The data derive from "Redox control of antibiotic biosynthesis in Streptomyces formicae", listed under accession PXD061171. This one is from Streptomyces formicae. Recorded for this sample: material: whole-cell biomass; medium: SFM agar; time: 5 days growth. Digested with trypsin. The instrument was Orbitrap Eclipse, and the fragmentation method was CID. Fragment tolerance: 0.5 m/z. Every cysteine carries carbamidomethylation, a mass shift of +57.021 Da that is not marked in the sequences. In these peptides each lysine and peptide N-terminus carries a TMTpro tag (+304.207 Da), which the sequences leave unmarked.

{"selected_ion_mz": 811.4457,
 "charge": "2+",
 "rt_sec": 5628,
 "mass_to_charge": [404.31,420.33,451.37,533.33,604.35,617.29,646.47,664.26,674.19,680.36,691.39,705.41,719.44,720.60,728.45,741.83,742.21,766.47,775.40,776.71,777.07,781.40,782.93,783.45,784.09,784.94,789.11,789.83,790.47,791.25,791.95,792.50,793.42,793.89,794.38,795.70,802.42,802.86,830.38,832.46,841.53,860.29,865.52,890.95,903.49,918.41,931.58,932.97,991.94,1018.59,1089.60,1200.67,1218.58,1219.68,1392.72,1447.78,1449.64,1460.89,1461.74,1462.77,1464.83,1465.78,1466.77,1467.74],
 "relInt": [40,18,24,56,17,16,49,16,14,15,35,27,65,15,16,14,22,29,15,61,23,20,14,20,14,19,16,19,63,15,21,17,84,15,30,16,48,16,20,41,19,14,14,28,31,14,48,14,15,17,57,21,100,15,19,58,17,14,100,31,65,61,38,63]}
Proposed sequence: VEWLVSSLNDR
Estimated confidence: 99%
Chemical formula: C66[13C]7H117N17[15N]2O22
Share of listed intensity explained: 37%
Bond coverage: 7 of 10
From protein: N-acetyltransferase domain-containing protein (KY5_5662, A0A291QFW7)
Protein positions: 129-139
Taxon: Streptomyces formicae
Precursor neutral mass: 1620.877 Da
Stretches of unproven order: S7-D10
Fragment matches:
m/z 404.31: b1 or y3
m/z 533.33: b2
m/z 604.35: y5
m/z 691.39: y6
m/z 719.44: b3
m/z 720.60: b3 isotope
m/z 790.47: y7
m/z 802.42: parent-H2O++
m/z 832.46: b4
m/z 903.49: y8
m/z 931.58: b5
m/z 1018.59: b6
m/z 1089.60: y9
m/z 1200.67: b8-H2O
m/z 1218.58: y10
m/z 1219.68: y10 isotope
m/z 1447.78: b10